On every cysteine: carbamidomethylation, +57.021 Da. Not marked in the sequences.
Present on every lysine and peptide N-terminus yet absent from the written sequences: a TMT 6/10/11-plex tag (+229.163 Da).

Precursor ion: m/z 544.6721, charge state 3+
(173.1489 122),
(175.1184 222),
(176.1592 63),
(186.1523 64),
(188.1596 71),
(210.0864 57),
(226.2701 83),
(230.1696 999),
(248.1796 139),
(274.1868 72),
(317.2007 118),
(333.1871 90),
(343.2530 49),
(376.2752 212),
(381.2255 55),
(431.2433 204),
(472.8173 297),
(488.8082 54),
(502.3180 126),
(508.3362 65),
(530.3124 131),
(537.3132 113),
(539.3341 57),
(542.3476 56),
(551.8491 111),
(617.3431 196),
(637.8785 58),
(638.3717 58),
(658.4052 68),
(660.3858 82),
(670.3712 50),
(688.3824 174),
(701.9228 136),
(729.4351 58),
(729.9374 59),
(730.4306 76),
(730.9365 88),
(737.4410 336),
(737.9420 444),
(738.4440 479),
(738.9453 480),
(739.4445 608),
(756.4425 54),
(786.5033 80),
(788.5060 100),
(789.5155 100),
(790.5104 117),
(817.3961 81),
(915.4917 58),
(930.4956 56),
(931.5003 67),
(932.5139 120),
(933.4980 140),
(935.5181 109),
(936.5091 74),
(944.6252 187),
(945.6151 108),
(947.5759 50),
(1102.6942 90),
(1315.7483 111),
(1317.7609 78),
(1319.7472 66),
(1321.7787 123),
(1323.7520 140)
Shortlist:
1. SNVSAPNKK (very high)
Precursor mass error: -1.8 ppm; Cleavages seen: 6 of 8; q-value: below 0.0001; Source protein: Phosphatidylinositide phosphatase SAC2 (INPP5F, Q9Y2H2); Measured neutral mass: 1630.994 Da
Labelled peaks: 230.1696 = cleaved tag, 317.2007 = b1, 376.2752 = y1, 431.2433 = b2, 472.8173 = y4++, 502.3180 = a3, 508.3362 = y5++, 530.3124 = b3, 551.8491 = y6++, 617.3431 = b4, 658.4052 = y8++, 660.3858 = a5, 670.3712 = b5-H2O, 688.3824 = b5, 944.6252 = y4, 1102.6942 = y6

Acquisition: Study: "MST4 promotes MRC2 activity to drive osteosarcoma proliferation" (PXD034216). Source species: Homo sapiens. Sample details: strain: SaOS-2; material: osteosarcoma cells; tmt mix: MST4 overexpression and empty vector control, three replicates each. Proteins were proteolysed with trypsin. The peptide ions were fragmented by HCD; the mass spectrometer was Orbitrap Fusion.